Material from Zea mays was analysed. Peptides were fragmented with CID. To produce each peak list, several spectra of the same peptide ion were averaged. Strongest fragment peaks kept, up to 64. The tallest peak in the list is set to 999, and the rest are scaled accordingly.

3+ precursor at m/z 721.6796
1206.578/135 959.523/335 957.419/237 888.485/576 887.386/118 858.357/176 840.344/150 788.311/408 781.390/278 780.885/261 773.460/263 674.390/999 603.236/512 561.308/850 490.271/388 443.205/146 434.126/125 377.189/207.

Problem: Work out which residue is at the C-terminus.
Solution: Arginine (R).

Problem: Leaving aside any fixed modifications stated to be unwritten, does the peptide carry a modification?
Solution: Yes, namely carbamidomethylation on C5 and carbamidomethylation on C11.

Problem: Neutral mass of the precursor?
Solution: Take the m/z, subtract 1.00728, multiply what remains by 3, and you get 2162.017 Da.

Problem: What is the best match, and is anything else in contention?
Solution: LEEAC[Carbamidomethyl]PGTVSC[Carbamidomethyl]ADVLALMAR
Estimated confidence: high

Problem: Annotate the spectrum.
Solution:
| m/z | ion |
|---|---|
| 377.189 | y3 |
| 490.271 | y4 |
| 561.308 | y5 |
| 674.390 | y6 |
| 773.460 | y7 |
| 888.485 | y8 |
| 959.523 | y9 |
| 1206.578 | y11 |
| 780.885 | y15++ |
| 443.205 | b4 |
| 603.236 | b5 |
| 858.357 | b8 |
| 957.419 | b9 |
| 840.344 | b8-H2O |
| 434.126 | int(SC[Carbamidomethyl]AD) |
| 781.390 | y15++ isotope |

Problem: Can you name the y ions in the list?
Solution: y3, y4, y5, y6, y7, y8, y9, y11 and y15.

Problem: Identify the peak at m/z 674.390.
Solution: m/z 674.390 is assigned as y6, that is, the last 6 residues (LALMAR), charge 1+.

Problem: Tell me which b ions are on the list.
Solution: b4, b5, b8 and b9.

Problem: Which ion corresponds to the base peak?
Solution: It is y6 at m/z 674.390: the last 6 residues (LALMAR), charge 1+.